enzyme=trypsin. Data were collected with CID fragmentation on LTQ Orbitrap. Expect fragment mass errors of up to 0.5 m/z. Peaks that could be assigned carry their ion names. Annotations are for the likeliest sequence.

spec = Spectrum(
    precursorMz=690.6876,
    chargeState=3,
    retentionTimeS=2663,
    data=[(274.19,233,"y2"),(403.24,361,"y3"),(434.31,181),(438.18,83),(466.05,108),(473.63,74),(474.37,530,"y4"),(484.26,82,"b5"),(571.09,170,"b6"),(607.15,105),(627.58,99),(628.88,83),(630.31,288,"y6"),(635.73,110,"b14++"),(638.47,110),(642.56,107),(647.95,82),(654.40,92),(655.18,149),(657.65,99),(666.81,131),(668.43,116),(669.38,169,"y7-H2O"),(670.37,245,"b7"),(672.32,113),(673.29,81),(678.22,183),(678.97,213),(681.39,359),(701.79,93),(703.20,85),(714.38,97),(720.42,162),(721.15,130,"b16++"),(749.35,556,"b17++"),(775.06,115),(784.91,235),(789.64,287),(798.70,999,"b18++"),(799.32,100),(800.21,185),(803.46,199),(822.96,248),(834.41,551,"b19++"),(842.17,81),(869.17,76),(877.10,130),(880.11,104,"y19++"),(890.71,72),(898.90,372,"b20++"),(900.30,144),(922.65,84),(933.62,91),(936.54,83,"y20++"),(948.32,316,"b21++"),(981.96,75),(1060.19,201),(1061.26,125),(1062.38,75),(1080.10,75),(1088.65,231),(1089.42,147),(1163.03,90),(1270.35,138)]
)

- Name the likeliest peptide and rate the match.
  VVLGDSVDGGGADQLGGVAEVR
Conf.: almost certain
Close rivals: n/a

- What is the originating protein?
  Guided entry of tail-anchored proteins factor CAMLG (Camlg, P49070), residues 83 to 104.

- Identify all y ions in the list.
  y2, y3, y4, y6, y19 and y20.

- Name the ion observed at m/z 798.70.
  Identity of m/z 798.70: b18++ - the first 18 residues (VVLGDSVDGGGADQLGGV), charge 2+.

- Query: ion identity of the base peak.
  m/z 798.70 is assigned as b18++, that is, the first 18 residues (VVLGDSVDGGGADQLGGV), charge 2+.